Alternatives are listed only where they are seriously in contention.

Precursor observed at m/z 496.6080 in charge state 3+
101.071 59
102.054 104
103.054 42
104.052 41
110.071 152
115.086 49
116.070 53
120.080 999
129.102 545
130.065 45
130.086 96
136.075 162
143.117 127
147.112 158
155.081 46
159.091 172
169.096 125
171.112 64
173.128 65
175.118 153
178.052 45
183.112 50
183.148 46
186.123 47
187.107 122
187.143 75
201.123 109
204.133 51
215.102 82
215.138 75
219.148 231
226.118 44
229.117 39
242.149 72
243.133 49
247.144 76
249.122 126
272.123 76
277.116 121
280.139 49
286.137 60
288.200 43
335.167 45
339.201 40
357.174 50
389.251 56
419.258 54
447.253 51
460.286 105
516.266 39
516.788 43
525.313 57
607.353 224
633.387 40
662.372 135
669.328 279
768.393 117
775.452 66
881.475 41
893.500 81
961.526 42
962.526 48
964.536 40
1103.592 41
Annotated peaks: y1 (147.112) | y5 (525.313) | y6 (662.372) | y7 (775.452) | y8 (961.526) | y9++ (516.788) | b2 (215.102) | b3 (272.123) | y1-H2O (129.102) | y1-NH3 (130.086) | a2 (187.107) | H immonium (110.071) | W immonium (159.091) | y8 isotope (962.526)
Possible peptides: {"VDGIAAWIHAAHVK": 0.99}
Modifications: none; Formula: C69H106N20O17; Calculated mass: 1486.8045 Da; Error: -1.6 ppm; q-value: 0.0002; Residues the ladder does not order: V1-D2, I4-A5, A10-V13

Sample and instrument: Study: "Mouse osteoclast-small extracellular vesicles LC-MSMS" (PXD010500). The sample was obtained from Mus musculus. Conditions of this sample: strain: RAW264.7; material: small extracellular vesicles from maturing osteoclasts; treatment: RANKL 100 ng/mL and M-CSF 10 ng/mL; medium: alpha-MEM with 10% FBS; extract: 100,000 g pellet, tryptic digest. Proteins were proteolysed with trypsin. The instrument in this experiment was Q Exactive.